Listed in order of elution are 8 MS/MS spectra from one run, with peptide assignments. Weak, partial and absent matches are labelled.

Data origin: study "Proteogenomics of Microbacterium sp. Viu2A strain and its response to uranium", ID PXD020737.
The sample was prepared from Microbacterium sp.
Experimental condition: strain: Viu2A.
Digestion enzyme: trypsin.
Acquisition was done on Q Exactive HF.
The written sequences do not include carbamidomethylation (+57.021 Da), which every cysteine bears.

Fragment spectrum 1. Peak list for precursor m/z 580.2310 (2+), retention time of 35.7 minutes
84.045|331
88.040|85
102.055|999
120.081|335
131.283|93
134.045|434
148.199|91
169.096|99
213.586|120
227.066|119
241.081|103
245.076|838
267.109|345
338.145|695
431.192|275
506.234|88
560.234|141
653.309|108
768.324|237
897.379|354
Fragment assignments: y1 +D at 134.045; b2 +EH at 267.109; b3 +A at 338.145; b5 +PA at 506.234; b6 +F at 653.309; b7 +D at 768.324; b8 +E at 897.379; y2-H2O at 245.076; a1 at 102.055; internal AP at 169.096; internal PAFD at 431.192; internal PAFDE at 560.234; E-H2O immonium at 84.045; D immonium at 88.040; F immonium at 120.081
Best candidate: EHAPAFDEED, confident

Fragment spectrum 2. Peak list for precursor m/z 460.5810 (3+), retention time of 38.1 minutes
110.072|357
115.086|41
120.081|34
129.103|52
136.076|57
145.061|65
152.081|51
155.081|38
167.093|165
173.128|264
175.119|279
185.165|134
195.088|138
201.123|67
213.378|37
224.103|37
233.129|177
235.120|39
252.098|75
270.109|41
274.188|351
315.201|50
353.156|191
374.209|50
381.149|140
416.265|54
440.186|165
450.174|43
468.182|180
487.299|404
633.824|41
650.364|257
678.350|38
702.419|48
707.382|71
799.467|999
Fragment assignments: y1 +R at 175.119; y2 +V at 274.188; y6 at 702.419; y7 +P at 799.467; y12(2+) at 633.824; b2 +LS at 201.123; a2 at 173.128; internal SG at 145.061; internal GH-CO at 167.093; internal GH at 195.088; internal HP at 235.120; internal GEGH at 381.149; H immonium at 110.072
Best candidate: LSGEGHPSIVEVR, confident
Looks chimeric with: DGPYAQLR (2+), giving b3 at 270.109; y3 at 416.265; y4 at 487.299; y5 at 650.364

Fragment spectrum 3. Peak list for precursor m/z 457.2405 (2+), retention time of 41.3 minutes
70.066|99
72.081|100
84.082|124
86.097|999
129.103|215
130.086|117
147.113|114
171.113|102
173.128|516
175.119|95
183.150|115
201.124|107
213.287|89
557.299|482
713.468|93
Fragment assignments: y1 +R at 175.119; y5 at 557.299; b2 +LG at 171.113; P immonium at 70.066; L/I immonium at 86.097
Best candidate: LGADPLGDR, probable

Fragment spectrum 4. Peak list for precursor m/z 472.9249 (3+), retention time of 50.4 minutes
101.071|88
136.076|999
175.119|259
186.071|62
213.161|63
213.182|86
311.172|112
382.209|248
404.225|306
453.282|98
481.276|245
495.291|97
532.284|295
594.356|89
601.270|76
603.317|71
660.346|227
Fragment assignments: y1 +R at 175.119; y3 +TQ at 404.225; y4 +Q at 532.284; y5 +A at 603.317; y6 +G at 660.346; b5 at 481.276; b6 +L at 594.356; a5 at 453.282; internal PVN at 311.172; internal PVNA at 382.209; internal PVNAL at 495.291; Q immonium at 101.071; Y immonium at 136.076
Best candidate: VPVNALYGAQTQR, confident

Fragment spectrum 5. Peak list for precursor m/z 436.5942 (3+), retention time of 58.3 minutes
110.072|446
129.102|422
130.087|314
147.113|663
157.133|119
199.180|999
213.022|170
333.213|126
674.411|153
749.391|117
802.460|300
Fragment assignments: y1 +K at 147.113; y3 +SV at 333.213; y6 +DLL at 674.411; y7 +Q at 802.460; b7 at 749.391; y1-H2O at 129.102; y1-NH3 at 130.087; a2 at 199.180; H immonium at 110.072
Best candidate: LLAAHQDLLSVK, probable

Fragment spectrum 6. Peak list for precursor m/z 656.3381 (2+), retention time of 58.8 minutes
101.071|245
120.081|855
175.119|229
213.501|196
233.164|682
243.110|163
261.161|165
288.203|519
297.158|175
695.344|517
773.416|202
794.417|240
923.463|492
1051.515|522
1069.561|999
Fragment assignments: y1 +R at 175.119; y6 at 695.344; y7 +V at 794.417; y8 +E at 923.463; y9 +Q at 1051.515; b2 +FL at 261.161; a2 at 233.164; Q immonium at 101.071; F immonium at 120.081
Best candidate: FLQEVNATAYR, confident

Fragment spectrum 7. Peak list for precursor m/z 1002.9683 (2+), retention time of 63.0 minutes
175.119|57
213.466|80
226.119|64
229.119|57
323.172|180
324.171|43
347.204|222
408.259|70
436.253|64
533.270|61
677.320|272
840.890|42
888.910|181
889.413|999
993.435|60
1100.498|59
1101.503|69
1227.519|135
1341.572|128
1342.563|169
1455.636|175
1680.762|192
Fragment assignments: y1 +R at 175.119; y3 +TA at 347.204; y5 +AD at 533.270; y7 +GS at 677.320; y10 +NSD at 993.435; y12 +SF at 1227.519; y13 +N at 1341.572; y17(2+) at 888.910; b2 +EV at 229.119; b14-NH3 at 1455.636; internal PPQ at 323.172; internal PPQL at 436.253
Best candidate: EVPPQLNSFNSDGSADTAR, probable

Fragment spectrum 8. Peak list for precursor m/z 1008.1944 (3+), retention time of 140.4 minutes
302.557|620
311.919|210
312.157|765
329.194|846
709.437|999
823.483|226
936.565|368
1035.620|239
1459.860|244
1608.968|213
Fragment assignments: y3 +PGR at 329.194; y7 at 709.437; y8 +N at 823.483; y9 +L at 936.565; y10 +V at 1035.620; y14 at 1459.860; internal PVD at 312.157
Best candidate: ILPIEDM(ox)PFM(ox)ADGTPVDIVLNPLGIPGR, possible